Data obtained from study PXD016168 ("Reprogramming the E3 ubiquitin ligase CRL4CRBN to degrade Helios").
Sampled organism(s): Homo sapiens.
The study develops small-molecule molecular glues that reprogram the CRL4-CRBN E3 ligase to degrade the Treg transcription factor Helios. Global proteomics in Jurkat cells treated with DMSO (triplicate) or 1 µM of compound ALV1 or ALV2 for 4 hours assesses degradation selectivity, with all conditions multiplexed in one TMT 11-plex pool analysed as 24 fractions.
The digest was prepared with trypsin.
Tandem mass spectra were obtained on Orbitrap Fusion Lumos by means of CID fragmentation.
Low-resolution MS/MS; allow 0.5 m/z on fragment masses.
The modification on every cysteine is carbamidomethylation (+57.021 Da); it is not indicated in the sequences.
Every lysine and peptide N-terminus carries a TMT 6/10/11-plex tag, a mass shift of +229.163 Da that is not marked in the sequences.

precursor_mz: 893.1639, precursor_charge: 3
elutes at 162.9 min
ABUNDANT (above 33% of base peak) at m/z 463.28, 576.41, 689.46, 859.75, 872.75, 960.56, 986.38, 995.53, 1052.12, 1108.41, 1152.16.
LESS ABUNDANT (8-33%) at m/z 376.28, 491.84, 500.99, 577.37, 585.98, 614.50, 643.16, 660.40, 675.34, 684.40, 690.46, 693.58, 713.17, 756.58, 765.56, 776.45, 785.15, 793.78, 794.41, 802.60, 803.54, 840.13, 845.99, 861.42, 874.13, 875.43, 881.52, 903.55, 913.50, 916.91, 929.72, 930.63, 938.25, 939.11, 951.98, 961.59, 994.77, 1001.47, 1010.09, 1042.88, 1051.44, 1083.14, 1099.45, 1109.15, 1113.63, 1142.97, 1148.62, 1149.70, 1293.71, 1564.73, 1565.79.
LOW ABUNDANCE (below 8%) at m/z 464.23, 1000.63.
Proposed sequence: GFQLTHSLGGGTGSGMGTLLISK (about even, 50%); GFQLTHSLGGGTGSGMGTLLLSK (about even, 50%)
Mass alone cannot separate the I and L versions.
Precursor neutral mass: 2676.470 Da
Peak assignments for the leading candidate: 376.28 [y1 +K], 463.28 [y2 +S], 576.41 [y3 +I], 689.46 [y4 +L], 802.60 [y5 +L], 903.55 [y6 +T], 960.56 [y7 +G], 1148.62 [y9 +GM], 1564.73 [y15], 951.98 [y18++ +HSL], 675.34 [b4], 776.45 [b5 +T], 913.50 [b6 +H], 1000.63 [b7 +S], 500.99 [b7++], 1113.63 [b8 +L], 585.98 [b9++ +G], 614.50 [b10++ +G], 643.16 [b11++ +G], 693.58 [b12++ +T], 765.56 [b14++ +GS], 794.41 [b15++ +G], 859.75 [b16++ +M], 1051.44 [b20++], 1108.41 [b21++ +I], 874.13 [y17-H2O++], 684.40 [b12-H2O++], 756.58 [b14-H2O++], 929.72 [b18-H2O++], 464.23 [y2 M+1], 577.37 [y3 M+1], 690.46 [y4 M+1], 803.54 [y5 M+1], 961.59 [y7 M+1], 1149.70 [y9 M+1], 1565.79 [y15 M+1]